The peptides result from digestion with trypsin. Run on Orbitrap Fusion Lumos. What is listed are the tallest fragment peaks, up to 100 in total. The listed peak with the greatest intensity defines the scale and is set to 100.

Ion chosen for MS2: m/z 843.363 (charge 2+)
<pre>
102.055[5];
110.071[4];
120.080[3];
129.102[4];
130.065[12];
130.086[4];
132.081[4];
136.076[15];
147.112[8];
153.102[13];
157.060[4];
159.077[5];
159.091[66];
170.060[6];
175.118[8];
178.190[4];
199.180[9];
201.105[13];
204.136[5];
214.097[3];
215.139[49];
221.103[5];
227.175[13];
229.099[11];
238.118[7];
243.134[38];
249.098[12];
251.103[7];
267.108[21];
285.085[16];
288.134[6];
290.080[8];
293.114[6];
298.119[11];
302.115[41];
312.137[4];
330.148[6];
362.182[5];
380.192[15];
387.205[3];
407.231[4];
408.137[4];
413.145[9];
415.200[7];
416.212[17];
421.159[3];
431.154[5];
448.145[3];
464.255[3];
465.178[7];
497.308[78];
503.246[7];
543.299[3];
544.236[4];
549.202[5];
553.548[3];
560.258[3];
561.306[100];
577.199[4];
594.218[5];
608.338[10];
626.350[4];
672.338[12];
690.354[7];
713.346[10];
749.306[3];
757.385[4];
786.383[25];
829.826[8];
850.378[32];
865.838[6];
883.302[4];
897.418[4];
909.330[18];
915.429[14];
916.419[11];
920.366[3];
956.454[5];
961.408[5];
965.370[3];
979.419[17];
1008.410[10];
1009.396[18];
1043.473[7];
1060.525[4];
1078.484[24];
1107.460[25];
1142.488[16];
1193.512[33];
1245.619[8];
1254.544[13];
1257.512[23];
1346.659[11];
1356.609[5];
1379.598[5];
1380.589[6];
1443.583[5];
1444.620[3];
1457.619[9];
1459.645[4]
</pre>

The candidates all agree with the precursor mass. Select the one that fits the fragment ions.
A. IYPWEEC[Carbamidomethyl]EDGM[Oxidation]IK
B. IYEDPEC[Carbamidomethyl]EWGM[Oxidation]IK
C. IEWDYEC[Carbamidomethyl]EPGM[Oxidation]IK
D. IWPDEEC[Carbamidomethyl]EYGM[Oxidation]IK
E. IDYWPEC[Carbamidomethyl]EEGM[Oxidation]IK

Answer: C, IEWDYEC[Carbamidomethyl]EPGM[Oxidation]IK. The counts of b and y ions that match are 4 for A, 3 for B, 12 for C, 3 for D and 4 for E.

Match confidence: secure
What each peak is: 102.055 immonium E, 129.102 y1-H2O, 130.086 y1-NH3, 136.076 immonium Y, 147.112 y1, 159.091 immonium W, 215.139 a2, 243.134 b2, 302.115 PGM[Oxidation] internal, 407.231 y3, 408.137 DYE internal, 413.145 EWD-H2O internal, 415.200 PGM[Oxidation]I internal, 431.154 EWD internal, 464.255 y4, 465.178 WDY internal, 497.308 y5-CH4SO, 544.236 b4, 561.306 y5, 594.218 EWDY internal, 626.350 y6-CH4SO, 672.338 y6-H2O, 690.354 y6, 786.383 y7-CH4SO, 850.378 y7, 915.429 y8-CH4SO, 961.408 y8-H2O, 979.419 y8, 1078.484 y9-CH4SO, 1142.488 y9, 1193.512 y10-CH4SO, 1257.512 y10, 1379.598 y11-CH4SO, 1443.583 y11